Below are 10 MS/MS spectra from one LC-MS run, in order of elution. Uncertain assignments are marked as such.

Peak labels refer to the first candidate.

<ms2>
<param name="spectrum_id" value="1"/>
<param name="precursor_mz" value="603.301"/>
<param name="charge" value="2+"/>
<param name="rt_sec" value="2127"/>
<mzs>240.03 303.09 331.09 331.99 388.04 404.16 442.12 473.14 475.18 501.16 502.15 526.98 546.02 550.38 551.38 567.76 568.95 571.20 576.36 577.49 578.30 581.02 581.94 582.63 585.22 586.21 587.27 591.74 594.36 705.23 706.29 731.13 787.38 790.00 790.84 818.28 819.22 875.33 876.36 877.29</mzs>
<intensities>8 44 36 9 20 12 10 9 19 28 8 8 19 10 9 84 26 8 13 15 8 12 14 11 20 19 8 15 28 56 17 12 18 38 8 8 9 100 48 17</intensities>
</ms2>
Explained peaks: [(404.16, "y3 +QTR"), (475.18, "y4 +A"), (705.23, "y6 +TE"), (818.28, "y7 +L"), (875.33, "y8 +G"), (331.09, "b2 +[Carbamidomethyl]-C[Carbamidomethyl]L"), (388.04, "b3 +G"), (501.16, "b4 +L"), (731.13, "b6 +TE"), (303.09, "a2"), (473.14, "a4"), (594.36, "prec-H2O++"), (502.15, "b4 isotope"), (706.29, "y6 isotope"), (876.36, "y8 isotope")]
Leading candidate: [Carbamidomethyl]-C[Carbamidomethyl]LGLTEAQTR - 0.70

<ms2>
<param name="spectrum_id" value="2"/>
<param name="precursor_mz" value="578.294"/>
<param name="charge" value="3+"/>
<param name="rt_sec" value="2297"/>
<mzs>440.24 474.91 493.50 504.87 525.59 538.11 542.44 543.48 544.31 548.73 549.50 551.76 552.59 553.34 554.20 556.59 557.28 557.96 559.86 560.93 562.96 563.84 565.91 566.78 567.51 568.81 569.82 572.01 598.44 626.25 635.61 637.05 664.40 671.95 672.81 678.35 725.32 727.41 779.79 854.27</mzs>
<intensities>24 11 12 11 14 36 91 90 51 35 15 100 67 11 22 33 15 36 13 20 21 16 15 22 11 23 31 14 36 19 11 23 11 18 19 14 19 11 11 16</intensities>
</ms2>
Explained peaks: [(538.11, "y4"), (637.05, "y5 +V"), (440.24, "y7++ +NQ"), (504.87, "y8++ +E"), (554.20, "y9++ +V"), (626.25, "b5"), (725.32, "b6 +V"), (548.73, "b9++ +ENQ"), (598.44, "b10++ +V"), (671.95, "b11++ +M[Oxidation]"), (779.79, "b13++ +DT")]
Leading candidate: [Carbamidomethyl]-IRADIVENQVM[Oxidation]DTR - 0.45 / IRAD[Carbamidomethyl]IVENQVM[Oxidation]DTR - 0.15
Too few site-determining ions to place the modification firmly.

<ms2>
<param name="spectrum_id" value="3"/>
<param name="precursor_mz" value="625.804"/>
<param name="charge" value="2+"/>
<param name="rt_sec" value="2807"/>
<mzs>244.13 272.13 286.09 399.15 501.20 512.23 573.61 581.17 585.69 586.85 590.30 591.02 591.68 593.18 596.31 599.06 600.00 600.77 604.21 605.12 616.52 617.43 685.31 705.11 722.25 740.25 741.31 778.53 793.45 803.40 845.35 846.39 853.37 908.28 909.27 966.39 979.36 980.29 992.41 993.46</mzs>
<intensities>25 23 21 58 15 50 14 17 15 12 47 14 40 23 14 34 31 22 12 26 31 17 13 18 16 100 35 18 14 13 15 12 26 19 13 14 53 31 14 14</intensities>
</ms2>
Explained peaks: [(593.18, "y5"), (722.25, "y6 +E"), (793.45, "y7 +A"), (908.28, "y8 +D"), (979.36, "y9 +A"), (272.13, "b2 +[Carbamidomethyl]-TL"), (244.13, "a2"), (501.20, "a5"), (616.52, "prec-H2O++"), (909.27, "y8 isotope"), (980.29, "y9 isotope")]
Leading candidate: [Carbamidomethyl]-TLADAEGDVFR - 0.25

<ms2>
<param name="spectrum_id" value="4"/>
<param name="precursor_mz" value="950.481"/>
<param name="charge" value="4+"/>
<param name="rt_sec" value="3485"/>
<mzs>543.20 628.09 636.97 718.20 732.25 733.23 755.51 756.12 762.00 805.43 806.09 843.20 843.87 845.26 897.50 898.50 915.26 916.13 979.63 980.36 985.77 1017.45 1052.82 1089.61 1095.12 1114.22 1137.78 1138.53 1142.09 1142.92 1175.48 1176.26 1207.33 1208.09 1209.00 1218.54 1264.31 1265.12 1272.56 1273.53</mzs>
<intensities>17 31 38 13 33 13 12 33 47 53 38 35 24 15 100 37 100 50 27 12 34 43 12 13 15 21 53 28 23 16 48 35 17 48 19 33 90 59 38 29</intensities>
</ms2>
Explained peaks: no assignments
Leading candidate: unknown

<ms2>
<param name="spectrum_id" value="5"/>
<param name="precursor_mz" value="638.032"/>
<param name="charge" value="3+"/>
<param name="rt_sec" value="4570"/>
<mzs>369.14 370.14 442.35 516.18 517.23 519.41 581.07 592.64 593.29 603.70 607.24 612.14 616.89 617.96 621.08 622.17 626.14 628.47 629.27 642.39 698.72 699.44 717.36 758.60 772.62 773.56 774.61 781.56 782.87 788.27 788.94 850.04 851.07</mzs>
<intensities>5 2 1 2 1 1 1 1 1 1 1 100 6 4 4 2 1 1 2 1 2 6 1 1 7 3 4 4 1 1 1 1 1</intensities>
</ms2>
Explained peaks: [(369.14, "y3 +PPR"), (516.18, "y4 +F"), (629.27, "y5 +I"), (698.72, "b13++"), (772.62, "b14++ +F"), (612.14, "y5-NH3"), (370.14, "y3 isotope"), (517.23, "y4 isotope")]
Leading candidate: [Carbamidomethyl]-SLRPGVAIADFVIFPPR - 0.30

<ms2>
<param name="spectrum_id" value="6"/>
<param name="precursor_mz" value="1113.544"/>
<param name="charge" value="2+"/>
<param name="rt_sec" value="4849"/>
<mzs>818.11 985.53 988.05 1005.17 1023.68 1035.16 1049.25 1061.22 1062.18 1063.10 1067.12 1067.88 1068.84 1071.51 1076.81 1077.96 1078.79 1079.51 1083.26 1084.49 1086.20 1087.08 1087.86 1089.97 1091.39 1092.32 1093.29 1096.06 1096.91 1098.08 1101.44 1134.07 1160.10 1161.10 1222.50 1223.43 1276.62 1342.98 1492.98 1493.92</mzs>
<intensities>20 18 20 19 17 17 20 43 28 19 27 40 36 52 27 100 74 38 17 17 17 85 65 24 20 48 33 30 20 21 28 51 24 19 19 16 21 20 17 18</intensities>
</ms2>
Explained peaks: no assignments
Leading candidate: unassigned

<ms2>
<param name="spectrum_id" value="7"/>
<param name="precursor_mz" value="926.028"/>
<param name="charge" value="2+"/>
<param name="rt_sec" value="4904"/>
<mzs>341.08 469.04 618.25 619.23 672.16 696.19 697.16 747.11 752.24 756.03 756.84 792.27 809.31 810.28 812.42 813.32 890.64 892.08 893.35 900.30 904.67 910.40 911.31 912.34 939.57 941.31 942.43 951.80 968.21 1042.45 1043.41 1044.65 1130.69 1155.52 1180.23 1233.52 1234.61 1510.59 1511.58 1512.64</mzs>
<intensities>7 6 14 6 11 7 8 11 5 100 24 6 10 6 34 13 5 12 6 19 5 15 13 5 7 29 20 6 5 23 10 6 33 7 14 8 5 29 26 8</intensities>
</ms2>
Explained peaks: [(618.25, "y5"), (941.31, "y8 +PLI"), (1042.45, "y9 +T"), (1155.52, "y10 +L"), (1510.59, "y13 +PEE"), (756.03, "y13++"), (812.42, "y14++ +L"), (341.08, "b3 +[Carbamidomethyl]-GLL"), (696.19, "b6 +PEE"), (809.31, "b7 +L"), (910.40, "b8 +T"), (1233.52, "b11 +PLI"), (792.27, "b7-NH3"), (893.35, "b8-NH3"), (619.23, "y5 isotope"), (810.28, "b7 isotope"), (942.43, "y8 isotope"), (1043.41, "y9 isotope"), (1234.61, "b11 isotope"), (1511.58, "y13 isotope")]
Leading candidate: [Carbamidomethyl]-GLLPEELTPLILETQK - 0.40

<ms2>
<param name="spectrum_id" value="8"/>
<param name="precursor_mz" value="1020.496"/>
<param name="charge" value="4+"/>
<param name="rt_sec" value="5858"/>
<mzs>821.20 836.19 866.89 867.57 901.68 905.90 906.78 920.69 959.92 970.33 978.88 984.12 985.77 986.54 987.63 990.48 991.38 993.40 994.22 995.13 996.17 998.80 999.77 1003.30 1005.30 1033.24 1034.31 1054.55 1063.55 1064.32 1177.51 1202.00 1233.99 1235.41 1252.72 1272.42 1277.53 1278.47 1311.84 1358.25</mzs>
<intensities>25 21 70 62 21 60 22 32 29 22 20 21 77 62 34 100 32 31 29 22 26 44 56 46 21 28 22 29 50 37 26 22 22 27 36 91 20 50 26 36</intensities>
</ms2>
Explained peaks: no assignments
Leading candidate: unidentified

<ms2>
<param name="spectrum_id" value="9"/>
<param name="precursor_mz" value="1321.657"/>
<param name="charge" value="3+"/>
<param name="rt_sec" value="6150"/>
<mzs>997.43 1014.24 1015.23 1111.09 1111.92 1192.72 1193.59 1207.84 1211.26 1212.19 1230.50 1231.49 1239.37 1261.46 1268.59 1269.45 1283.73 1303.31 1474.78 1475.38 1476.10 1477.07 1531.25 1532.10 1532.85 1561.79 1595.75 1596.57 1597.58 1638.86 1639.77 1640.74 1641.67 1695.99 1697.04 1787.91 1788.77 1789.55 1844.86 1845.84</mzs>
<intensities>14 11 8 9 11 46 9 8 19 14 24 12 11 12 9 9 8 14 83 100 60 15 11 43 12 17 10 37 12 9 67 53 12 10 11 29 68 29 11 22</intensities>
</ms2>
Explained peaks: [(1111.09, "y22++"), (1211.26, "y24++ +AE"), (1474.78, "y29++"), (1531.25, "y30++ +L"), (1639.77, "y32++ +SE"), (1695.99, "y33++ +L"), (1787.91, "y35++ +PS"), (1192.72, "y35+++"), (1844.86, "y36++ +N"), (1230.50, "y36+++"), (1283.73, "y37+++ +C[Carbamidomethyl]"), (997.43, "y19++ or b9-NH3"), (1595.75, "y31++ or b15-NH3")]
Leading candidate: LC[Carbamidomethyl]NPSLSELPAFLVAEGGLNSGFMIAHC[Carbamidomethyl]TAAALVSESK as its M+1 isotope - 0.90
Bond coverage: 9 of 37

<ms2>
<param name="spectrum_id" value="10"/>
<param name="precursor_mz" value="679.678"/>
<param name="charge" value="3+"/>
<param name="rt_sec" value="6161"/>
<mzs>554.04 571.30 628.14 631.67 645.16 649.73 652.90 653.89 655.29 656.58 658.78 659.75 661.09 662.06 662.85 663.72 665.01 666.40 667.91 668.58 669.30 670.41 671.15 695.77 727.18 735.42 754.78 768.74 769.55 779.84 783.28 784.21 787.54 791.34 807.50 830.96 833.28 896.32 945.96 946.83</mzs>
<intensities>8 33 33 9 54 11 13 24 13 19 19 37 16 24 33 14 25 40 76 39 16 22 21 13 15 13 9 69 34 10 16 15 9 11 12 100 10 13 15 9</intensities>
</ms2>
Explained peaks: [(554.04, "y4"), (667.91, "y5 +N"), (783.28, "y6 +D"), (896.32, "y7 +I"), (671.15, "b6"), (571.30, "b10++"), (628.14, "b11++ +I"), (945.96, "b16++")]
Leading candidate: [Carbamidomethyl]-SDLLNALEEVIDNPFYK - 0.25 / SD[Carbamidomethyl]LLNALEEVIDNPFYK - 0.05
Too few site-determining ions to place the modification firmly.

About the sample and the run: Experimental condition: material: liver. Proteins were cut into peptides with trypsin. The technique used to fragment the peptides was CID. Low-resolution MS/MS; allow 0.5 m/z on fragment masses.